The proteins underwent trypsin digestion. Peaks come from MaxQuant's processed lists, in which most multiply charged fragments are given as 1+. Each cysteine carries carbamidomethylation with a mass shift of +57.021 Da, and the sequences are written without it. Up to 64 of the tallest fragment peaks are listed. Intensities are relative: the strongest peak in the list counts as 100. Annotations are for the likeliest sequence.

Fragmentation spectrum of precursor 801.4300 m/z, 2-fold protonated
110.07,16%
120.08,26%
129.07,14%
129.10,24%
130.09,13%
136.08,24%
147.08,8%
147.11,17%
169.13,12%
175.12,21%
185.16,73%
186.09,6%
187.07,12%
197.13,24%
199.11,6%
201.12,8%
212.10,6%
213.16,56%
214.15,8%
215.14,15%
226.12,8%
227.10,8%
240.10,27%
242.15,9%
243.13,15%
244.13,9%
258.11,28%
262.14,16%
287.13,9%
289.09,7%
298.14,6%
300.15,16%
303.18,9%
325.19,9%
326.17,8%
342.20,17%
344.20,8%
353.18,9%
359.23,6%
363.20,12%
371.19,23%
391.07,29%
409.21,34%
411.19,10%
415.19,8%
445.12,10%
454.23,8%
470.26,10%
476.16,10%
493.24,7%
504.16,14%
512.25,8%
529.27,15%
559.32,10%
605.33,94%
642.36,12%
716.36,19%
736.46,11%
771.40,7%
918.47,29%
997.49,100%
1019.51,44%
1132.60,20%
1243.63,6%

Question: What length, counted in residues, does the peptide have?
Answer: Number of residues: 14.

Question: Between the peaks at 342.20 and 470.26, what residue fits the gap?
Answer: That is a gap of 128.06, so it matches glutamine (Q) (residue mass 128.06).

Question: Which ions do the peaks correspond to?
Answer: y1 (147.11), y2 (262.14), y3 (409.21), y5 (605.33), y8 (918.47), y9 (1019.51), y10 (1132.60), b2 (213.16), b3 (342.20), b4 (470.26), y1-H2O (129.10), y1-NH3 (130.09), y2-H2O (244.13), y6-NH3 (716.36), y11-NH3 (1243.63), a2 (185.16), internal-PV-CO (169.13), internal-GQ (186.09), internal-PV (197.13), internal-QL-CO (214.15), internal-LT (215.14), internal-QP (226.12), internal-EQ-H2O (240.10), internal-QL (242.15), internal-LE (243.13), internal-EQ (258.11), internal-TGQ (287.13), internal-QPV (325.19), internal-PVF (344.20), internal-LEQ-H2O (353.18), internal-LEQ (371.19), internal-TGQQ (415.19), F immonium (120.08)

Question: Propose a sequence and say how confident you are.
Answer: VLEQLTGQQPVFS[Formyl]K
Match confidence: fairly high

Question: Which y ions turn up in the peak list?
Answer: y1, y2, y3, y5, y8, y9 and y10.

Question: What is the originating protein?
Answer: Large ribosomal subunit protein uL5 (RpL11, Q962U2, Spodoptera frugiperda), residues 54 to 67; number of other genes with the same peptide: 1.

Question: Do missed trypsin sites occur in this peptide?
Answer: None were missed.